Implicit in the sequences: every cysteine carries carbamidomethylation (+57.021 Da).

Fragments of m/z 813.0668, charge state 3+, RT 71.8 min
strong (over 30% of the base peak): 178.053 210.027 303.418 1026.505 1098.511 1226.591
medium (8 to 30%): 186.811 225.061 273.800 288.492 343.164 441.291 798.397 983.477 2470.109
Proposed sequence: KAAPTAEELDAELDSYINDMKI (confidence 60%)
Precursor neutral mass: 2436.179 Da
What each peak is: 1226.591 = b12, 1026.505 = b10, 1098.511 = y9, 798.397 = b8, 983.477 = y8

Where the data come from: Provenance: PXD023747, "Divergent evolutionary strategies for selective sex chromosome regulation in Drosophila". The sample comes from Drosophila virilis. Experimental condition: treatment: FLAG-only control pull-down; extract: anti-FLAG affinity purification, on-bead tryptic digest. Digestion: trypsin. Tandem mass spectra were obtained on Q Exactive HF by means of HCD fragmentation.